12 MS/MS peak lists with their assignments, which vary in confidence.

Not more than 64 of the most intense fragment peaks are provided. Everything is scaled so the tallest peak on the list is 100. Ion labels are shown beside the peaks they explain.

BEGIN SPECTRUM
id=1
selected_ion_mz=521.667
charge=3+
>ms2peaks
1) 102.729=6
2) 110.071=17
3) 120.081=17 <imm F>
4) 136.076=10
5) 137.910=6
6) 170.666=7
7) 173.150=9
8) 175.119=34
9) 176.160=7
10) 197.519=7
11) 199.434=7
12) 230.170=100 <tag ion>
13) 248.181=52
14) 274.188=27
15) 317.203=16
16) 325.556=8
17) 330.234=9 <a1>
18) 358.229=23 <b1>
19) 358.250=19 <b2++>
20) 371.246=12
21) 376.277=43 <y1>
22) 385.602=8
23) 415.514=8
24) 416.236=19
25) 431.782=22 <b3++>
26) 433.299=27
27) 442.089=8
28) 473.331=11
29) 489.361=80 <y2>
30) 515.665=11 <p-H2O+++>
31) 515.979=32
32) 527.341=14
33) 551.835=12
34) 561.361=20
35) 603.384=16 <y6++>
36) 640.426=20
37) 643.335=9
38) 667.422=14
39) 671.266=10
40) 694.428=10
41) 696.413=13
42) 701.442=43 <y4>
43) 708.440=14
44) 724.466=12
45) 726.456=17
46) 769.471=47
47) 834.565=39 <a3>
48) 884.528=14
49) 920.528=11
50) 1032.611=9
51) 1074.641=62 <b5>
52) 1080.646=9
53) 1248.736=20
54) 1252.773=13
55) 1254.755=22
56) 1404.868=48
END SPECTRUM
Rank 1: (+229.16)-QK(+229.16)FPDLK(+229.16)
ID confidence: 65%

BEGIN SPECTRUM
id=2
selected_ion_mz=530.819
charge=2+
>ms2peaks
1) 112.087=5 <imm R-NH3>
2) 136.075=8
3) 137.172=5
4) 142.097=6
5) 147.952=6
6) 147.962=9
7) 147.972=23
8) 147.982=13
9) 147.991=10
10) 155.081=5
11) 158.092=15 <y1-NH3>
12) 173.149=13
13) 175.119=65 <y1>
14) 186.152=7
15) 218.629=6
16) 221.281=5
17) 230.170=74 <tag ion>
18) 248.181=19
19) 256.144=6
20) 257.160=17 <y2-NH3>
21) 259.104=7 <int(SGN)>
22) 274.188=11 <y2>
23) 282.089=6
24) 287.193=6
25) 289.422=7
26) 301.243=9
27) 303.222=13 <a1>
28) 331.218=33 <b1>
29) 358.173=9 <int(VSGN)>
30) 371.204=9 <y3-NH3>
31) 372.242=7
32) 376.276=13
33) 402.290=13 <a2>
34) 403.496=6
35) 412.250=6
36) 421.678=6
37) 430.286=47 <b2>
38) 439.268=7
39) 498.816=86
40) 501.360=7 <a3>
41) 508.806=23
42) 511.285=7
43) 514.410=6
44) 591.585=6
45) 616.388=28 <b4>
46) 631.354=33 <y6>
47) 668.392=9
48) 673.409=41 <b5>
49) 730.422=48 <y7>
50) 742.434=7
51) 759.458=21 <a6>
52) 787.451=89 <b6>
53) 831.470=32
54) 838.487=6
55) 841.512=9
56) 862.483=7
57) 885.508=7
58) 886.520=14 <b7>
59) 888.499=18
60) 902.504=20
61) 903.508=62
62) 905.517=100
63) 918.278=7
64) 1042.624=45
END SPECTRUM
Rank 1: (+229.16)-TVVSGNVR
ID confidence: 75%

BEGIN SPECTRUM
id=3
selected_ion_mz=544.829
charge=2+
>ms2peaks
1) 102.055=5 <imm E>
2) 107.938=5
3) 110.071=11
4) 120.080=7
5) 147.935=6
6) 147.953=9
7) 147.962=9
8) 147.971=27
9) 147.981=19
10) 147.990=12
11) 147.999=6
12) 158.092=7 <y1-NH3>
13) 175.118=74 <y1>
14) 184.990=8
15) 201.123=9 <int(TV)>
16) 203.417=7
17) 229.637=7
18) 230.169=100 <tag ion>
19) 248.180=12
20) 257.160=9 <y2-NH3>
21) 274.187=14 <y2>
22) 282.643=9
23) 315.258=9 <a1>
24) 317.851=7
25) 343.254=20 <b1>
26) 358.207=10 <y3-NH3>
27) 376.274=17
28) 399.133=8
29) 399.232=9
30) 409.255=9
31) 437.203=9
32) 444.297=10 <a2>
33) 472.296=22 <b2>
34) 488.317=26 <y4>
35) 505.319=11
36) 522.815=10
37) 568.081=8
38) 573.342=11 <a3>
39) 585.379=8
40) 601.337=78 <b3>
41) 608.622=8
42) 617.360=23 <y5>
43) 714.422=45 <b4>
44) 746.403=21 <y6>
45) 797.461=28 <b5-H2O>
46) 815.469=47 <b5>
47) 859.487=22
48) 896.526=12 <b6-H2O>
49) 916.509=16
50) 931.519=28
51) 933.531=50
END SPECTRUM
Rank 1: (+229.16)-LEEITVR
ID confidence: 85%
Mods: a TMT 6/10/11-plex tag on the N-terminus
Monoisotopic mass: 1087.6440 Da
Share of listed intensity explained: 61%

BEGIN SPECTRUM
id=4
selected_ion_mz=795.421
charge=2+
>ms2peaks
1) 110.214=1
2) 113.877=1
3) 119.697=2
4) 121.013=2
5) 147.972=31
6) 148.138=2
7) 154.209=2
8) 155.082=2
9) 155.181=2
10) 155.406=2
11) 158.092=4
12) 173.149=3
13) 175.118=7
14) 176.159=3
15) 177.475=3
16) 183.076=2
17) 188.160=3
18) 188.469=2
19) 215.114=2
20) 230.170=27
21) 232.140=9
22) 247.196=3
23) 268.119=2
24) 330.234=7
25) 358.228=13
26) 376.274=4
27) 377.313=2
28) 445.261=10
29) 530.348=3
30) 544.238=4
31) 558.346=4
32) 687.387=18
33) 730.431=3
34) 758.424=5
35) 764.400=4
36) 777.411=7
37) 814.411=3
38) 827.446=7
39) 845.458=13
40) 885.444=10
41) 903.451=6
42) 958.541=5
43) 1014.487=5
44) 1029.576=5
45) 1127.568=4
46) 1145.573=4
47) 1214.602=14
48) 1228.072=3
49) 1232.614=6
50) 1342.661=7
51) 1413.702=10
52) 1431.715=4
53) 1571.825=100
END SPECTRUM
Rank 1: no confident match

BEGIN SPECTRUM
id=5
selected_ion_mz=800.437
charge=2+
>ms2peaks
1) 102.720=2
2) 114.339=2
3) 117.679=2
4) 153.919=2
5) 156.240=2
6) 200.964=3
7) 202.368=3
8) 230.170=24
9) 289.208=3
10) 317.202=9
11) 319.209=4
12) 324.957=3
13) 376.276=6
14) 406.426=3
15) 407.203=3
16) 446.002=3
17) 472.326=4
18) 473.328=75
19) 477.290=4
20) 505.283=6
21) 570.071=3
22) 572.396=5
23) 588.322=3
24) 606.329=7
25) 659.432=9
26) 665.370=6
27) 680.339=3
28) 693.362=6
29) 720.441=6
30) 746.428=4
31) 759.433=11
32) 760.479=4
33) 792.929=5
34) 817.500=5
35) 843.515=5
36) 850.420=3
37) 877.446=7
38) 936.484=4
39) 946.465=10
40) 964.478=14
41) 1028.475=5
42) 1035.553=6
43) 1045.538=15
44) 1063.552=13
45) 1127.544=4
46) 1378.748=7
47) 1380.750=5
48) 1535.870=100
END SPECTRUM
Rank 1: none found

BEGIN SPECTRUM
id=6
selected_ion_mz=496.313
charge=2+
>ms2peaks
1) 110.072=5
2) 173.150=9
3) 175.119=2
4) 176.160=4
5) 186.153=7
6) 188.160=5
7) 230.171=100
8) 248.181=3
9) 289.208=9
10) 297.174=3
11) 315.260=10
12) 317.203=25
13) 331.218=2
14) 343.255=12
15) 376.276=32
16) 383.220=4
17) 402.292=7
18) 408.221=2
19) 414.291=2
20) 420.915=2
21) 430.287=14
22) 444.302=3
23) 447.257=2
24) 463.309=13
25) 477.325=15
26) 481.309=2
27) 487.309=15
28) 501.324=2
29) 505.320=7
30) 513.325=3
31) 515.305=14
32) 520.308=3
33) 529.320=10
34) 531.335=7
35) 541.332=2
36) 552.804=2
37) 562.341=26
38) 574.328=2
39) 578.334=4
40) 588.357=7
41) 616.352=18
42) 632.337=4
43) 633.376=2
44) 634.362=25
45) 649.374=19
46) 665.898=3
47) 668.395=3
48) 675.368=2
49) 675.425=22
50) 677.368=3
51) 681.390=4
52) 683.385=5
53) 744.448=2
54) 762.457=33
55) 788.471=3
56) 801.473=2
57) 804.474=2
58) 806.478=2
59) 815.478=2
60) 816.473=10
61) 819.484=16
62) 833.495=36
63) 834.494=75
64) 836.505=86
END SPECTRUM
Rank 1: unidentified

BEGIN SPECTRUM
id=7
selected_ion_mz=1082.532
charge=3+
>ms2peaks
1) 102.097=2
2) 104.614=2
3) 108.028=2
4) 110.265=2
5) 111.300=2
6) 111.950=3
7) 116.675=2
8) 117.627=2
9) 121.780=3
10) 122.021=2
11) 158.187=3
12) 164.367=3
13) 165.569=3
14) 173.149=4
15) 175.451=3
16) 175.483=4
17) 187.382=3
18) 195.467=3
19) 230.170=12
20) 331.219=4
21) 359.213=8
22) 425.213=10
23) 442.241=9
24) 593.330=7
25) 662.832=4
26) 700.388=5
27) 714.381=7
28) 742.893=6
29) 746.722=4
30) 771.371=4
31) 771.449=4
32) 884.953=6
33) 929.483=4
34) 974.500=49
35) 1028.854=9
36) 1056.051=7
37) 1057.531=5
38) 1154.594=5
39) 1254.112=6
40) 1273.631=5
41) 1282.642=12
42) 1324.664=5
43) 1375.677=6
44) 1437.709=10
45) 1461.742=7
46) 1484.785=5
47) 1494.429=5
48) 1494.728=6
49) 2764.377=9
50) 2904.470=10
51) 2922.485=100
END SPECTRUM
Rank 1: no confident match

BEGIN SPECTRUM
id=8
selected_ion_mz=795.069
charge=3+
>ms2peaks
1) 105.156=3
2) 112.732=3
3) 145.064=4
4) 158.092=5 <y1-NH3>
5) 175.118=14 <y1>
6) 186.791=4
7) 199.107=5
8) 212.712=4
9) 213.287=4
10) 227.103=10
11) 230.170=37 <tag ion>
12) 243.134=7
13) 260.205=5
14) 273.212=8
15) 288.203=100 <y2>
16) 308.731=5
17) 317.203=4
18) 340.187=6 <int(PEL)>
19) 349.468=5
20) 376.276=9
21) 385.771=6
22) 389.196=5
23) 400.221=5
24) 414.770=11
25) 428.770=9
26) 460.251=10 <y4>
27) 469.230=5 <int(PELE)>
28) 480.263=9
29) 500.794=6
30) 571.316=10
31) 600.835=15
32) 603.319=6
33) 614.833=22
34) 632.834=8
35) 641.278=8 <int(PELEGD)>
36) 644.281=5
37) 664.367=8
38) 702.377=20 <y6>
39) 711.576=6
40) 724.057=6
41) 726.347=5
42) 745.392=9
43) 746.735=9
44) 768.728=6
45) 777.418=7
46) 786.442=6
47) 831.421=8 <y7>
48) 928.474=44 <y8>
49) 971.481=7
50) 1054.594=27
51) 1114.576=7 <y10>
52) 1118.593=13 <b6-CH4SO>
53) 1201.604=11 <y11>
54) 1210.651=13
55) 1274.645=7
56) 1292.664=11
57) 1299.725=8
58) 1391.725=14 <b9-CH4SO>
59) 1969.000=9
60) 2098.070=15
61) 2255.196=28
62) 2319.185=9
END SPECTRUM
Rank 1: (+229.16)-M(+15.99)K(+229.16)GEM(+15.99)DSSVPELEGDLR
ID confidence: 98%
Mods: a TMT 6/10/11-plex tag on the N-terminus, oxidation on M1, a TMT 6/10/11-plex tag on K2 and oxidation on M5
Monoisotopic mass: 2382.1813 Da
Share of listed intensity explained: 44%

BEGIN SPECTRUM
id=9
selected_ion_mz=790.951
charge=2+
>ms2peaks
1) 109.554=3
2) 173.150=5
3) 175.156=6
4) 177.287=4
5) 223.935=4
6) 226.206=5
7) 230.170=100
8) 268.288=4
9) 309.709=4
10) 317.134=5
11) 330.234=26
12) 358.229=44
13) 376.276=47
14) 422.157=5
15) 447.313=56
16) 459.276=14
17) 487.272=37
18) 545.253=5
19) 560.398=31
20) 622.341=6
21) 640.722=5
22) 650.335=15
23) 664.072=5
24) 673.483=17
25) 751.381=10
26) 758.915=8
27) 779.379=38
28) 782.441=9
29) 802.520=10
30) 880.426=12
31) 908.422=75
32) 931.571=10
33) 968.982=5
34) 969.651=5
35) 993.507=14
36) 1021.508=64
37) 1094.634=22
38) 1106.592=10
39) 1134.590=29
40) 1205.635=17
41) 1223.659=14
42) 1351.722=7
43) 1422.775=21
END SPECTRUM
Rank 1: no reliable match

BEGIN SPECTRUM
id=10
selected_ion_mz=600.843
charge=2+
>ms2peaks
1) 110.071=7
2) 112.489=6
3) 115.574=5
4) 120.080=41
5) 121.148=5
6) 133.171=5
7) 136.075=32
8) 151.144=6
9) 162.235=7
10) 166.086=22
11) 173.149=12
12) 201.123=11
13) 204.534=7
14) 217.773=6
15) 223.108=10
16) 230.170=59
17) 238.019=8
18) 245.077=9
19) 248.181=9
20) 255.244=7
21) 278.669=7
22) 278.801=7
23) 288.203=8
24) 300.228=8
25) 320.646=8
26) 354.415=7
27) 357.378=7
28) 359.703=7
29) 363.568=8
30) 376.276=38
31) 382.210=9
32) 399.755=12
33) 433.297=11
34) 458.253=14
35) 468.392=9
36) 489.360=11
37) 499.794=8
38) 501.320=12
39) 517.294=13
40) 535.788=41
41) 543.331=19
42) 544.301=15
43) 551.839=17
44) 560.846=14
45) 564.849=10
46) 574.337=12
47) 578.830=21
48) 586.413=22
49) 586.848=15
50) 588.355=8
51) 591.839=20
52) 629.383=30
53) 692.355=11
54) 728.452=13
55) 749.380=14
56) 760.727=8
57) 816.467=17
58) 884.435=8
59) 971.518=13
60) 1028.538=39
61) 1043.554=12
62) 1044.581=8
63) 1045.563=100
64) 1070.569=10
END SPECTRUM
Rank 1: not identified

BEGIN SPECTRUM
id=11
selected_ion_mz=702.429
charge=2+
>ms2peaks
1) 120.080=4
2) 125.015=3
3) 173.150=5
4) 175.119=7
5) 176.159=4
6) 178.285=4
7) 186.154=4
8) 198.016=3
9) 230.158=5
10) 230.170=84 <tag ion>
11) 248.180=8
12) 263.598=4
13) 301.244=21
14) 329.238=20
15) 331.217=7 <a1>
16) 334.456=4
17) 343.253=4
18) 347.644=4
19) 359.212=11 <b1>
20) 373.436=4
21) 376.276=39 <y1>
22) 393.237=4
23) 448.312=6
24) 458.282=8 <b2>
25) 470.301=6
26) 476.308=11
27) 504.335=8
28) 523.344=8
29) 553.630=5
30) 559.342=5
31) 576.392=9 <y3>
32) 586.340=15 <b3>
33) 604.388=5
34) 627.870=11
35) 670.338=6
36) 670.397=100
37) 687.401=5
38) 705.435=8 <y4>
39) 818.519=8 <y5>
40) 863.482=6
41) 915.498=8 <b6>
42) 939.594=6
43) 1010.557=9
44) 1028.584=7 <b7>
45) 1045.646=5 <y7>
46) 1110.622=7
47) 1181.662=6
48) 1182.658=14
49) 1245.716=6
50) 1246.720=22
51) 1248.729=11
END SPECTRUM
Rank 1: (+229.16)-EVQLESLK(+229.16)
ID confidence: 95%
Mods: a TMT 6/10/11-plex tag on the N-terminus and a TMT 6/10/11-plex tag on K8
Monoisotopic mass: 1402.8437 Da
Share of listed intensity explained: 36%

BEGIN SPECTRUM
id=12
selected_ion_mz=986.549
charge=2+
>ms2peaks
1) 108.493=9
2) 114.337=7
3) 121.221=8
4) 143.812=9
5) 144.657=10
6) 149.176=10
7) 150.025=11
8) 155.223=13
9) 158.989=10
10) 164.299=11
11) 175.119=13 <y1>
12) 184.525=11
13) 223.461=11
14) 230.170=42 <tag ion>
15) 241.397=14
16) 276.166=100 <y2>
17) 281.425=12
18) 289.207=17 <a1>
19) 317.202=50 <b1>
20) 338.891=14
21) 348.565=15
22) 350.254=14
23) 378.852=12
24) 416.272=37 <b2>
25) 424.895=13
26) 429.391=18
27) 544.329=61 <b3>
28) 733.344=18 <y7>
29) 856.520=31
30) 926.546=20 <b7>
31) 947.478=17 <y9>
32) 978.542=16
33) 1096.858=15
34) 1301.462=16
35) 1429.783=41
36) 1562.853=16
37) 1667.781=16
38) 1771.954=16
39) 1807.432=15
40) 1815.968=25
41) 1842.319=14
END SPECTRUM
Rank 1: (+229.16)-SVQPTLAVTIPSSADTR
ID confidence: 98%
Mods: a TMT 6/10/11-plex tag on the N-terminus
Monoisotopic mass: 1971.0840 Da
Share of listed intensity explained: 45%

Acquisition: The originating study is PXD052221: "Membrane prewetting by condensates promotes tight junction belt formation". The sample was taken from Canis lupus familiaris. Digestion protease: trypsin. The mass spectrometer used for acquisition was Orbitrap Fusion Lumos.